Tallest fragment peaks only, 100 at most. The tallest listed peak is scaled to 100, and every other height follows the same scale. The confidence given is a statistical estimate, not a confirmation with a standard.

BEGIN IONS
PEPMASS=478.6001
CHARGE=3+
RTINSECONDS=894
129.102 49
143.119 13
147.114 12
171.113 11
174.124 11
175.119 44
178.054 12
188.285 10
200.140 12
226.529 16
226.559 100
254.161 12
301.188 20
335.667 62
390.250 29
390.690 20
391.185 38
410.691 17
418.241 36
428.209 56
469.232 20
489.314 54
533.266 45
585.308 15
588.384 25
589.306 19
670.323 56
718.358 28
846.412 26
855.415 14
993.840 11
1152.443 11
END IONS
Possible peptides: {"RPYTAEQVVSKR": "99%"}
Theoretical neutral mass: 1432.7787 Da | Mass error: -0.1 ppm | Explained intensity: 26% | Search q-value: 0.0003 | Observed mass: 1432.778 Da
Peak annotations: 175.12 is y(1), 390.25 is y(3), 489.31 is y(4), 588.38 is y(5), 254.16 is b(2), 589.31 is b(5), 718.36 is b(6), 846.41 is b(7)

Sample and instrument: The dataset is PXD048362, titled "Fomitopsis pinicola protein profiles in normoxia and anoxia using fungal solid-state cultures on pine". Organism(s): Fomitopsis pinicola. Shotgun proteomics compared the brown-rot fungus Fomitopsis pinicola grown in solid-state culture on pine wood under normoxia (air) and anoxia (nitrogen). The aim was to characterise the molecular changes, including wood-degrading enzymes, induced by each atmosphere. Protease for the digest: trypsin. Tandem mass spectra were obtained on Orbitrap Exploris 480.